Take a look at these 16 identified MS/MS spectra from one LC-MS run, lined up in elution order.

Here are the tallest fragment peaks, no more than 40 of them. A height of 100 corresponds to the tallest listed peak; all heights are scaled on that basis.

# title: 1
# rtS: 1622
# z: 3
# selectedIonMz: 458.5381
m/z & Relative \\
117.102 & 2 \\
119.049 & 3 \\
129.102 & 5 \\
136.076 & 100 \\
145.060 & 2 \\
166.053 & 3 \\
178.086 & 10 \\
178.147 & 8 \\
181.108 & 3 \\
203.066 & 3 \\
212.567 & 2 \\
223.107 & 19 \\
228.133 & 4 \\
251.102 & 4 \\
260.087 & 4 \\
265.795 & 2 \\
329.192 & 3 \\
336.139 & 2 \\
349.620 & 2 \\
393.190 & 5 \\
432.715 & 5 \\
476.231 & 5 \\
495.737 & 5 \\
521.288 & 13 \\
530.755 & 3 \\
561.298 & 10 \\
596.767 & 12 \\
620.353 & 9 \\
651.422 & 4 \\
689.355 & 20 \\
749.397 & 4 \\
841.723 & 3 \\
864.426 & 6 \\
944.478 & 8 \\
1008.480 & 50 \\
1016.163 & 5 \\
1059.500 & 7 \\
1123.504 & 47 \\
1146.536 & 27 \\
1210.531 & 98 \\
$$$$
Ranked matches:
1. YSDGSDEVKRAM[Oxidation] - 99%
Backbone bonds with an ion: 10 of 11
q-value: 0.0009
Peaks accounted for:
136.076 imm Y
145.060 int(GS)
166.053 y1
203.066 int(SD)
223.107 a2
251.102 b2
260.087 int(SDG)
329.192 y3-CH4SO
393.190 y3
432.715 y7++
476.231 y8++
495.737 y9-H2O++
521.288 y4
596.767 y11-H2O++
620.353 y5
749.397 y6
864.426 y7
944.478 y9-CH4SO
1008.480 y9
1059.500 y10-CH4SO
1123.504 y10
1146.536 y11-CH4SO
1210.531 y11

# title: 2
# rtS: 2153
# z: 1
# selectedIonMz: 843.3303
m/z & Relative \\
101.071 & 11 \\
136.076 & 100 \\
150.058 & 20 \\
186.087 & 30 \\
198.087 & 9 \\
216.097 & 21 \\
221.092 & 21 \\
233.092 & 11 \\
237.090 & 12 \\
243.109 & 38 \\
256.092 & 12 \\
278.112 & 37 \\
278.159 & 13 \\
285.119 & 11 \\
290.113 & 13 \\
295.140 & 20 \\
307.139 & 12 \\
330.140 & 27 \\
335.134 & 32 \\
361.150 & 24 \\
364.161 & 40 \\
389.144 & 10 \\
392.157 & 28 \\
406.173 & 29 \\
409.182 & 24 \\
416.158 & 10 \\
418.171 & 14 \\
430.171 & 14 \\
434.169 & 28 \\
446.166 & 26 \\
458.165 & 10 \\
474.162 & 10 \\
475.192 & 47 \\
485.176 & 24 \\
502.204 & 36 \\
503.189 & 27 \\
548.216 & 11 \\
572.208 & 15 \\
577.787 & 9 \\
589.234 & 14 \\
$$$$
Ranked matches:
1. GGYGGQSSM - 99%
Backbone bonds with an ion: 5 of 8
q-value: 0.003
Peaks accounted for:
101.071 imm Q
136.076 imm Y
150.058 y1
237.090 y2
243.109 int(GGQ)
278.112 b3
307.139 a4
330.140 int(GGQS)
335.134 b4
364.161 a5
392.157 b5
406.173 int(YGGQ)
434.169 y4-H2O
502.204 b6-H2O
503.189 b6-NH3
548.216 y6-H2O
589.234 b7-H2O

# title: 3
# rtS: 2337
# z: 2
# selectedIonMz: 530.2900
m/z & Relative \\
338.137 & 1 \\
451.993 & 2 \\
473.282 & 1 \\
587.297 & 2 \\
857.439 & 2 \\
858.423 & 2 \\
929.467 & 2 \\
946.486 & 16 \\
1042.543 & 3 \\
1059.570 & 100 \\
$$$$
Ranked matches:
1. IAMRDRNAL - 90%
Backbone bonds with an ion: 3 of 8
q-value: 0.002
Peaks accounted for:
473.282 y4
587.297 b5
857.439 b7
858.423 y7-NH3
929.467 y8-NH3
946.486 y8
1059.570 precursor

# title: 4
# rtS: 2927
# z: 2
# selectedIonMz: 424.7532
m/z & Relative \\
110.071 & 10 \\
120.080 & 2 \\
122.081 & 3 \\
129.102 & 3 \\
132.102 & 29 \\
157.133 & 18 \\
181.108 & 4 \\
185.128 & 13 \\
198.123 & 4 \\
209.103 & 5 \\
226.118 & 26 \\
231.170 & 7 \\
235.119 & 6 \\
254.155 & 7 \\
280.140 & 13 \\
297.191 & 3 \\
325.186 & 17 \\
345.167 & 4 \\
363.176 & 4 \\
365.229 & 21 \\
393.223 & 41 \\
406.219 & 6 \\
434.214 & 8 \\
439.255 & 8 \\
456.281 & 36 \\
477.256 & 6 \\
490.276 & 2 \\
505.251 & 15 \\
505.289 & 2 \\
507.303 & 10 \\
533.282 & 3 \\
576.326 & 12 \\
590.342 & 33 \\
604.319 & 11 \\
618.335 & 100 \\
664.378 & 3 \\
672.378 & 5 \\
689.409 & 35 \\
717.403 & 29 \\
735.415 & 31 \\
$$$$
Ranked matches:
1. LAAHPQVL - 99%
Backbone bonds with an ion: 6 of 7
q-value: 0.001
Peaks accounted for:
110.071 imm H
132.102 y1
157.133 a2
181.108 int(AH-CO)
185.128 b2
198.123 int(PQ-CO)
209.103 int(AH)
226.118 int(PQ)
231.170 y2
235.119 int(HP)
280.140 int(AAH)
325.186 int(PQV)
363.176 int(HPQ)
365.229 a4
393.223 b4
434.214 int(AHPQ)
439.255 y4-NH3
456.281 y4
490.276 b5
590.342 a6
618.335 b6
664.378 y6
689.409 a7
717.403 b7
735.415 y7

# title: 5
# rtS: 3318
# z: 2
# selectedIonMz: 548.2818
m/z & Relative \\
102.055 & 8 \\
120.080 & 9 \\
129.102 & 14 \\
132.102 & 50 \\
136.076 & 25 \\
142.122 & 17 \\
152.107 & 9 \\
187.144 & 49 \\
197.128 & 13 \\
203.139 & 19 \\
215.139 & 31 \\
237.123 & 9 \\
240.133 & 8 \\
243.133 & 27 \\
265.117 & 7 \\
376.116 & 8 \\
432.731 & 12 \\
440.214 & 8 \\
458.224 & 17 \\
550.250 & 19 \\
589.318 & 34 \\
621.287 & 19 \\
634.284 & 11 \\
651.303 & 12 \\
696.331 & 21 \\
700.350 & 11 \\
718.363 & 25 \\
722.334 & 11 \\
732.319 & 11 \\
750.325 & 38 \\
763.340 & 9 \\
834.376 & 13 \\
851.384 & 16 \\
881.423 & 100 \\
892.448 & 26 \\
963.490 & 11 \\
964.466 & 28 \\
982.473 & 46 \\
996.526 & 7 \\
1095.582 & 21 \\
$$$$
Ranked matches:
1. LTYEKEAEL - 99%
Backbone bonds with an ion: 5 of 8
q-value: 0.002
Peaks accounted for:
102.055 imm E
132.102 y1
136.076 imm Y
187.144 a2
197.128 b2-H2O
215.139 b2
237.123 int(TY-CO)
243.133 y2-H2O
265.117 int(TY)
458.224 int(EKEA)
550.250 int(YEKE)
589.318 y5
700.350 y6-H2O
718.363 y6
881.423 y7
964.466 b8
982.473 y8

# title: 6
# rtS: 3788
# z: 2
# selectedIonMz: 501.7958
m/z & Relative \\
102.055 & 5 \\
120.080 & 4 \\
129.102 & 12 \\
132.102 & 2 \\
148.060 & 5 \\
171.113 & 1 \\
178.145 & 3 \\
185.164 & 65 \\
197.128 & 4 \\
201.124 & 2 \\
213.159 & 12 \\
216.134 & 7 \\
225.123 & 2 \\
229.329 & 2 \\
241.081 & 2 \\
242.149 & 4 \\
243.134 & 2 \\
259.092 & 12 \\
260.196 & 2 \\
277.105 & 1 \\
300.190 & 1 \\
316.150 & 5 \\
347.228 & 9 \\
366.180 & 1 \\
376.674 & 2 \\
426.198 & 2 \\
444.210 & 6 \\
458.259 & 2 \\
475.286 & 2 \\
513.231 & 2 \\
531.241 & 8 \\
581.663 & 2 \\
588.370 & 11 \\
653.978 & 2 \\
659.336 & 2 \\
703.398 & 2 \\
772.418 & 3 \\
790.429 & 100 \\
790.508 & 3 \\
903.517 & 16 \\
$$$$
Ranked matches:
1. VISDLQSKL - 99%
Backbone bonds with an ion: 8 of 8
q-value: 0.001
Peaks accounted for:
132.102 y1
185.164 a2
201.124 int(IS)
213.159 b2
216.134 int(SK)
242.149 int(LQ)
260.196 y2
300.190 b3
316.150 int(ISD)
347.228 y3
444.210 int(SDLQ)
458.259 y4-NH3
475.286 y4
588.370 y5
703.398 y6
772.418 y7-H2O
790.429 y7
903.517 y8

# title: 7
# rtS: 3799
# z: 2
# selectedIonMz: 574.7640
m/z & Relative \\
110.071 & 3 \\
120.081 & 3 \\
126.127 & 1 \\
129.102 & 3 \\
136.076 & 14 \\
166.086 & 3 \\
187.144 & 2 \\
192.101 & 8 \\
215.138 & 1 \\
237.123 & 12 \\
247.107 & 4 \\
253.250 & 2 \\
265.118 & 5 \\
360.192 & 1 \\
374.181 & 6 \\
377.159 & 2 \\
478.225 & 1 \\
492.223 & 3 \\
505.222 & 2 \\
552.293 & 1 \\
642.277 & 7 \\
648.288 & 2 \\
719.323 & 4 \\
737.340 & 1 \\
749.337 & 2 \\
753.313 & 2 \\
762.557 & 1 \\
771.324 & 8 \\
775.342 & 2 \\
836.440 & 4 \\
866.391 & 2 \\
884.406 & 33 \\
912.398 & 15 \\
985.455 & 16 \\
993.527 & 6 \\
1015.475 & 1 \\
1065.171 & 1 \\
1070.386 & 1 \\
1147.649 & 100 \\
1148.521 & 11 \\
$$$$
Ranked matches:
1. YTLEHMHAF - 99%
Backbone bonds with an ion: 8 of 8
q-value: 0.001
Peaks accounted for:
110.071 imm H
120.081 imm F
136.076 imm Y
166.086 y1
187.144 int(TL-CO)
215.138 int(TL)
237.123 y2
247.107 b2-H2O
265.118 b2
360.192 b3-H2O
374.181 y3
377.159 y6-H2O++
492.223 b8++
505.222 y4
642.277 y5
753.313 y6-H2O
771.324 y6
775.342 b6
866.391 y7-H2O
884.406 y7
912.398 b7
985.455 y8
1148.521 precursor

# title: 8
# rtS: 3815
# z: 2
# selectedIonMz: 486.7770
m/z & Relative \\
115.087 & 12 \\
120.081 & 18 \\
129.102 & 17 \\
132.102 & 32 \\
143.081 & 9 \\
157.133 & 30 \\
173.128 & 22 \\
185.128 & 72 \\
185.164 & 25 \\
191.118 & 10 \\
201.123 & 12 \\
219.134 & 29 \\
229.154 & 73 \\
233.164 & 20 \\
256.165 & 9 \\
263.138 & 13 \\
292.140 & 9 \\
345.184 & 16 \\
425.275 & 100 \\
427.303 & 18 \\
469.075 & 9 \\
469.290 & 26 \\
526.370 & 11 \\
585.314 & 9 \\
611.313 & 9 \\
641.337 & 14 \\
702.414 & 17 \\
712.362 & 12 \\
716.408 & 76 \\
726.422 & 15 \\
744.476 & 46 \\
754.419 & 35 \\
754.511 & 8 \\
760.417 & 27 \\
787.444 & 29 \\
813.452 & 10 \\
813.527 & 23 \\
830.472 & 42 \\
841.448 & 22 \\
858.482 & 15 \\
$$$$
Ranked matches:
1. AAQDRVLSL - 99%
Backbone bonds with an ion: 5 of 8
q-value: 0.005
Peaks accounted for:
115.087 a2
132.102 y1
143.081 b2
201.123 y2-H2O
219.134 y2
641.337 b6
702.414 y6
726.422 a7
754.419 b7
813.452 y7-NH3
830.472 y7
841.448 b8

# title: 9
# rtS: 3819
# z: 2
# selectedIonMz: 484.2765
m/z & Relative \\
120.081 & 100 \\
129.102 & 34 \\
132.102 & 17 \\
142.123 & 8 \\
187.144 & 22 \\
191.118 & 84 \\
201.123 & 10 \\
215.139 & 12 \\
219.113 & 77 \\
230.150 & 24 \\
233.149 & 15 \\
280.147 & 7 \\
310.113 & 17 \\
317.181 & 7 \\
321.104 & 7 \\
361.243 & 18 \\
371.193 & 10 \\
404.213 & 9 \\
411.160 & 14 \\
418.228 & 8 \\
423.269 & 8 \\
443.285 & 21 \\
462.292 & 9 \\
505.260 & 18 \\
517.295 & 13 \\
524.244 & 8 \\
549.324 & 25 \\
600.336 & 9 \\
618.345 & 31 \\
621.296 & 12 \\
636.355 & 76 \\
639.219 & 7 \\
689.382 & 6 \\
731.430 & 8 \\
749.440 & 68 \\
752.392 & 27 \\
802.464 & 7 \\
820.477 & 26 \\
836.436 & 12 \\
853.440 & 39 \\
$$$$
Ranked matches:
1. FALSSTKTL - 99%
Backbone bonds with an ion: 8 of 8
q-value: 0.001
Peaks accounted for:
120.081 imm F
132.102 y1
191.118 a2
201.123 int(LS)
215.139 y2-H2O
219.113 b2
230.150 int(TK)
233.149 y2
317.181 int(STK)
361.243 y3
404.213 int(SSTK)
418.228 int(STKT)
462.292 y4
549.324 y5
618.345 y6-H2O
636.355 y6
731.430 y7-H2O
749.440 y7
802.464 y8-H2O
820.477 y8

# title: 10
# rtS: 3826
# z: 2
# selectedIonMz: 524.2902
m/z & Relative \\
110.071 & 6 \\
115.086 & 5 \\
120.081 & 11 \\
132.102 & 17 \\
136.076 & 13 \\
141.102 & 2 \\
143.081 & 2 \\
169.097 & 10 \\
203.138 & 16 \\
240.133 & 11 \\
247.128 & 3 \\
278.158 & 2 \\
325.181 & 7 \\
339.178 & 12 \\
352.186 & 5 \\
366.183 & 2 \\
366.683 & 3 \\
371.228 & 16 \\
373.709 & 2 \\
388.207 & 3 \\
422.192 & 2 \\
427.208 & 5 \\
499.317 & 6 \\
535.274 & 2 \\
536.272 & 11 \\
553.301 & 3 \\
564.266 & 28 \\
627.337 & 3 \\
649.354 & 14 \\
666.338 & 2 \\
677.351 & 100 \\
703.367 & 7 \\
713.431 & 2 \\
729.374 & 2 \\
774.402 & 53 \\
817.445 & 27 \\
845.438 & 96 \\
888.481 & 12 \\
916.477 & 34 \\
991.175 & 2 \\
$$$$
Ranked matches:
1. AAFHHLPAAL - 99%
Backbone bonds with an ion: 7 of 9
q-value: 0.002
Peaks accounted for:
110.071 imm H
115.086 a2
120.081 imm F
132.102 y1
141.102 int(PA-CO)
143.081 b2
169.097 int(PA)
203.138 y2
240.133 int(PAA)
339.178 b6++
371.228 y4
388.207 int(HHL)
422.192 int(FHH)
427.208 b4
535.274 int(FHHL)
536.272 a5
564.266 b5
649.354 a6
677.351 b6
774.402 b7
817.445 a8
845.438 b8
888.481 a9
916.477 b9

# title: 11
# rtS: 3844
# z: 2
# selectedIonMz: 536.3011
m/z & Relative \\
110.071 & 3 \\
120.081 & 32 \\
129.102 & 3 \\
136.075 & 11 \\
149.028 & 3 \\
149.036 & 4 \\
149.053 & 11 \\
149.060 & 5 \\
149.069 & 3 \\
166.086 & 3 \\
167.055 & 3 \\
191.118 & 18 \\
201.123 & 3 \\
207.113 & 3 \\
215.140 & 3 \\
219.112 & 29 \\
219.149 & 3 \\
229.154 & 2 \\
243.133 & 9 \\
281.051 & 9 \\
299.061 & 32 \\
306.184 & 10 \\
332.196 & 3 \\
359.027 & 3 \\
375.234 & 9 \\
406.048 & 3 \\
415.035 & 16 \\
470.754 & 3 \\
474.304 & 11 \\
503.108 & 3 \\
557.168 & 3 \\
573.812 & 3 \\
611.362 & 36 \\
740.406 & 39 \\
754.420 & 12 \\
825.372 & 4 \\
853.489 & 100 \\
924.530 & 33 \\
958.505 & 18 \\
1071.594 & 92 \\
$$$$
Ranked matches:
1. FALEHVRSI - 99%
Backbone bonds with an ion: 7 of 8
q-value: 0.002
Peaks accounted for:
110.071 imm H
120.081 imm F
191.118 a2
201.123 y2-H2O
215.140 int(LE-CO)
219.112 b2
243.133 int(LE)
306.184 y5++
332.196 b3
375.234 y3
470.754 b8++
474.304 y4
611.362 y5
740.406 y6
853.489 y7
924.530 y8
1071.594 precursor

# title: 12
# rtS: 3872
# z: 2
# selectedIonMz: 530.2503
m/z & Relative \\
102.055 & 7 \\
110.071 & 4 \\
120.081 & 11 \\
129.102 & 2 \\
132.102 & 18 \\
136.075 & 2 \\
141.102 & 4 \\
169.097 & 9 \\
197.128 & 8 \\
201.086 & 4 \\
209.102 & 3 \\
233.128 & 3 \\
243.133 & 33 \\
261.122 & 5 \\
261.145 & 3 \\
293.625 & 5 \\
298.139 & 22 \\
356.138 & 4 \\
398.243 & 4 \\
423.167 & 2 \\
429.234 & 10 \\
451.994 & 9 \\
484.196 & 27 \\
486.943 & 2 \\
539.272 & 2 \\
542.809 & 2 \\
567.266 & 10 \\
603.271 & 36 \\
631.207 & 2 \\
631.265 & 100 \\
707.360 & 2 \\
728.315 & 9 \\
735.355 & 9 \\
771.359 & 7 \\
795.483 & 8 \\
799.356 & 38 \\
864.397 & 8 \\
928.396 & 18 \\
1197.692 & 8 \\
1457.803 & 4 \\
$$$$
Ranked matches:
1. HAM[Oxidation]QFPAEL - 99%
Backbone bonds with an ion: 7 of 8
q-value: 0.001
Peaks accounted for:
102.055 imm E
110.071 imm H
120.081 imm F
132.102 y1
141.102 int(PA-CO)
169.097 int(PA)
201.086 int(AE)
209.102 b2
243.133 y2-H2O
261.145 y2
298.139 int(PAE)
356.138 b3
423.167 int(M[Oxidation]QF)
429.234 y4
484.196 b4
567.266 b5-CH4SO
603.271 a5
631.265 b5
728.315 b6
735.355 b7-CH4SO
771.359 a7
799.356 b7
864.397 b8-CH4SO
928.396 b8

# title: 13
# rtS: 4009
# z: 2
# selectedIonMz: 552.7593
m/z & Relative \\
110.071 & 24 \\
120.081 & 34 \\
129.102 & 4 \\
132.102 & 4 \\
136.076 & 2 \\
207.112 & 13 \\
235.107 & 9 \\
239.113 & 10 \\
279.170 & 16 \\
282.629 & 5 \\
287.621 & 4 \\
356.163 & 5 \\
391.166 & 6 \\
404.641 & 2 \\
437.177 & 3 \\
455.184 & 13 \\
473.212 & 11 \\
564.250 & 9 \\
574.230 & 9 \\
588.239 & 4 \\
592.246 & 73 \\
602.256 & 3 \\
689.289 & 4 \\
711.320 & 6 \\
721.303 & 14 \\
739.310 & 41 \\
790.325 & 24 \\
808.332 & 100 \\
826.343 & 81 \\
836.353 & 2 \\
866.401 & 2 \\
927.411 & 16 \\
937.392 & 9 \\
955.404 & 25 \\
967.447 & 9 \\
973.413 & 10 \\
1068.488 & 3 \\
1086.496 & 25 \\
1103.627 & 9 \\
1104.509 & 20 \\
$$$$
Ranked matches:
1. HTSEHFSFL - 99%
Backbone bonds with an ion: 7 of 8
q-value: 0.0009
Peaks accounted for:
110.071 imm H
120.081 imm F
132.102 y1
207.112 int(FS-CO)
235.107 int(FS)
239.113 b2
279.170 y2
287.621 b5-H2O++
437.177 b4-H2O
455.184 b4
564.250 a5
574.230 b5-H2O
592.246 b5
711.320 a6
721.303 b6-H2O
739.310 b6
808.332 b7-H2O
826.343 b7
866.401 y7
955.404 b8-H2O
967.447 y8
973.413 b8
1104.509 precursor

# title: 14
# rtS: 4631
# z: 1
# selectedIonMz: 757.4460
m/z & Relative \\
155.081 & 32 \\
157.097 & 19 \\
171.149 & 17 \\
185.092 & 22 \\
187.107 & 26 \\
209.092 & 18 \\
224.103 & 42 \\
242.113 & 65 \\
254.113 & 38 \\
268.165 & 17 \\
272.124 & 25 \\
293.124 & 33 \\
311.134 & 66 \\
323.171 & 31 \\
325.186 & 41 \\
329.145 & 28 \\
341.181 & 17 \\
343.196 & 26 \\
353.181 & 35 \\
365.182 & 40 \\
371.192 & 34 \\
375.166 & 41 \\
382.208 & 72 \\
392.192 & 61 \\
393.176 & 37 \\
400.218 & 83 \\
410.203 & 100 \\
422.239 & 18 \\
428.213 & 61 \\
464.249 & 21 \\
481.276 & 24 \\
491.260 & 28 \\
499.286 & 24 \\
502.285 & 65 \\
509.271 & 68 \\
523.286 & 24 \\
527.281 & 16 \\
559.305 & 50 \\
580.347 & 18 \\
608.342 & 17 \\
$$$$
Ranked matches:
1. VVGPSSVL - 90%
Backbone bonds with an ion: 3 of 7
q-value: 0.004
Peaks accounted for:
171.149 a2
422.239 b5-H2O
499.286 a6
502.285 y5
509.271 b6-H2O
527.281 b6
559.305 y6
608.342 b7-H2O

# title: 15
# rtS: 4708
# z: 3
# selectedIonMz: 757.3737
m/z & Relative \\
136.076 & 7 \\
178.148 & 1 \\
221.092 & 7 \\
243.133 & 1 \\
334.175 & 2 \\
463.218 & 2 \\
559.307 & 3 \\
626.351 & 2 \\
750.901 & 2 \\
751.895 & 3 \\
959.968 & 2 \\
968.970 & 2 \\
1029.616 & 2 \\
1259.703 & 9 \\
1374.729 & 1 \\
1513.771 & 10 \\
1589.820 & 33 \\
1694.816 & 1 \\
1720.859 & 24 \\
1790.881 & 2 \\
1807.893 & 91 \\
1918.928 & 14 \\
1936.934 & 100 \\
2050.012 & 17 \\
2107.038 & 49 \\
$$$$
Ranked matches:
1. YGIESMSQDTEVRSRVVGGSL - 99%
Backbone bonds with an ion: 10 of 20
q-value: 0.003
Peaks accounted for:
136.076 imm Y
221.092 b2
243.133 int(IE)
334.175 b3
463.218 b4
751.895 y14++
959.968 y18-H2O++
968.970 y18++
1029.616 y10
1259.703 y12
1374.729 y13
1589.820 y15
1720.859 y16
1807.893 y17
1918.928 y18-H2O
1936.934 y18
2050.012 y19
2107.038 y20

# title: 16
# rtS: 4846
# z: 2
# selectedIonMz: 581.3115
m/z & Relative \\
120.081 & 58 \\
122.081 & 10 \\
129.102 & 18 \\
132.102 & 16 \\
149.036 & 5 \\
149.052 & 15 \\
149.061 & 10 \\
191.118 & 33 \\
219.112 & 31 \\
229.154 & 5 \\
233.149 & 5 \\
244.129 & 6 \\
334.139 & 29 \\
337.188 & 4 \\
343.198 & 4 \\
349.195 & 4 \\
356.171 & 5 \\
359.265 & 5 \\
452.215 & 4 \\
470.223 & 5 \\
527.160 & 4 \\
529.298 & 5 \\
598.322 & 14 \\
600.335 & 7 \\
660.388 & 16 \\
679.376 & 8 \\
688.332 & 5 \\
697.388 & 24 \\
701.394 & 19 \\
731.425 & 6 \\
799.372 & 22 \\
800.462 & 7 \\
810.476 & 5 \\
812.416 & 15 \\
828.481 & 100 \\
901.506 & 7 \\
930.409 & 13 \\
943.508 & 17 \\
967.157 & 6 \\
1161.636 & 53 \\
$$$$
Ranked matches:
1. FADPASVDKVL - 99%
Backbone bonds with an ion: 7 of 10
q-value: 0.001
Peaks accounted for:
120.081 imm F
132.102 y1
191.118 a2
219.112 b2
244.129 int(DK)
334.139 b3
343.198 int(VDK)
359.265 y3
470.223 int(PASVD)
598.322 int(PASVDK)
660.388 y6
688.332 b7
731.425 y7
810.476 y8-H2O
828.481 y8
943.508 y9

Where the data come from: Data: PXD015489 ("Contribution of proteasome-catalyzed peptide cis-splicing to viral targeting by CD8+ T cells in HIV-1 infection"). The origin of the sample is Homo sapiens. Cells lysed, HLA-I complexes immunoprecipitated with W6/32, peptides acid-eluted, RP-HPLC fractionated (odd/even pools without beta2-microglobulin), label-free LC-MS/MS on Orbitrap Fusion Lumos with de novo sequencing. Sample details: strain: CD4.221 HLA-C*03:03 transfectant; material: B cell line cells; treatment: HIV-1 NL4-3 infection; extract: HLA class I-bound peptides (W6/32 immunoprecipitation). The peptides were measured without protease digestion. Recorded on Orbitrap Fusion Lumos.